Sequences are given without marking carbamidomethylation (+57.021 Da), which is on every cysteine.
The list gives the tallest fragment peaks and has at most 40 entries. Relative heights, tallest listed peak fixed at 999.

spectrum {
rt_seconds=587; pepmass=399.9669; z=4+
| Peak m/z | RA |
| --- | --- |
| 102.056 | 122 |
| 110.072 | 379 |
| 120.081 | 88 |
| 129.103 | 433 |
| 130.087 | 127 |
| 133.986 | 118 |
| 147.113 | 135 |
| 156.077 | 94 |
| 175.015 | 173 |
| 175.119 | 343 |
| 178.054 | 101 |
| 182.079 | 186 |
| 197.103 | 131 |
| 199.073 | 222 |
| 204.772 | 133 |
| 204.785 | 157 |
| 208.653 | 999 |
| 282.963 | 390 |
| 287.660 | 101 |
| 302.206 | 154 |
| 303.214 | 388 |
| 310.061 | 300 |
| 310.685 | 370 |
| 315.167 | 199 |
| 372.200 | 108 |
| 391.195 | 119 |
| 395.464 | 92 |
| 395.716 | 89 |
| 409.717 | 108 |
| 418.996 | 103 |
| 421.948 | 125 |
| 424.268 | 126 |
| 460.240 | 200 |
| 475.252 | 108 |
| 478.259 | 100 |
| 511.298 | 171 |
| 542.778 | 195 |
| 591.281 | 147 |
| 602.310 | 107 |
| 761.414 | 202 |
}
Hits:
1. GRPISHSTTEDLKR (very strong, 99%)
Modified residues: none
Formula: C66H113N23O23
Theoretical neutral mass: 1595.8380 Da
Mass error: +0.3 ppm
Bonds covered: 7 of 13
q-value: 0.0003
Protein: ESF1 homolog (ESF1, Q9H501)
Protein positions: 57-70
Measured neutral mass: 1595.838 Da
Order taken from the database: G1-I4, S7-T8, T9-D11
What each peak is: 102.056 is imm E | 110.072 is imm H | 175.119 is y1 | 197.103 is b2-NH3 | 208.653 is y3++ | 303.214 is y2 | 395.464 is precursor-H2O++++ | 395.716 is precursor-H2O++++ isotope | 409.717 is b8-H2O++ | 424.268 is b4 | 460.240 is b9-H2O++ | 475.252 is y8++ | 511.298 is b5 | 591.281 is b11++ | 761.414 is y6

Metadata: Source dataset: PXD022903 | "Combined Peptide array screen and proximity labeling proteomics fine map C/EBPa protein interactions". The sample was taken from Homo sapiens. Experimental condition: strain: NB4; material: cells; extract: neutravidin pulldown of biotinylated proteins; method: BioID, label-free DDA, Q Exactive HF-X. Digested with trypsin. Acquired with HCD fragmentation.